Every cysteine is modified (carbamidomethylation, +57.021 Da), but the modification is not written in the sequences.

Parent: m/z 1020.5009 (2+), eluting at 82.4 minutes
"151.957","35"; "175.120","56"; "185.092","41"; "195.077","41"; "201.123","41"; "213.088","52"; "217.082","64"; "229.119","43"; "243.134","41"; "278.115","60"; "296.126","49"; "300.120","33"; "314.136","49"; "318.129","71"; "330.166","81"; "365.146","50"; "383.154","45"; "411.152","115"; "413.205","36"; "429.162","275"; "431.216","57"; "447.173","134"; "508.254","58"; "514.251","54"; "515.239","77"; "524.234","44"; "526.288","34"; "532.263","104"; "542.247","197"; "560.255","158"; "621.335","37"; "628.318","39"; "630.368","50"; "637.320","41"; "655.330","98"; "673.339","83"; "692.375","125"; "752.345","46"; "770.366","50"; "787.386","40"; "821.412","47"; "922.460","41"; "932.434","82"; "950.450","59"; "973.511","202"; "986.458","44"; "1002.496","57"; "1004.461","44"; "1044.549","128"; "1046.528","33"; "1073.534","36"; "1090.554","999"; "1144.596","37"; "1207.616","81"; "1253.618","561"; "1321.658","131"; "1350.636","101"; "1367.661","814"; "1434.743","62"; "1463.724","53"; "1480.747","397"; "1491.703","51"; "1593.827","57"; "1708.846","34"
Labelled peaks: y1 at 175.120, y4 at 508.254, y5 at 621.335, y6 at 692.375, y7 at 821.412, y8 at 922.460, y10 at 1090.554, y11 at 1253.618, y12 at 1367.661, y13 at 1480.747, y14 at 1593.827, y15 at 1708.846, b4 at 447.173, b5 at 560.255, b6 at 673.339, b7 at 787.386, b8 at 950.450, y9-NH3 at 1002.496, y10-NH3 at 1073.534, y12-NH3 at 1350.636, y13-NH3 at 1463.724, b2-H2O at 213.088, b3-H2O at 314.136, b4-H2O at 429.162, b5-H2O at 542.247, b6-H2O at 655.330, b7-NH3 at 770.366, b8-H2O at 932.434, b9-NH3 at 1004.461, a5 at 532.263, internal DL-CO at 201.123, internal TD at 217.082, internal DL at 229.119, internal NY at 278.115, internal TTD-H2O at 300.120, internal TTD at 318.129, internal TDL at 330.166, internal TTDL at 431.216
Possible peptides:
1. ETTDLLNYAPTEALS[Formyl]AFR | fairly confident
Mods: formylation on S15
Chemical formula: C90H138N22O32
Matched intensity: 77%
Backbone bonds with an ion: 12 of 17

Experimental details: organism=Segatella baroniae B14. Sample details: strain: B14; material: cells; medium: M2-B. Digested with trypsin. Note that the data were acquired on Q Exactive HF with HCD fragmentation.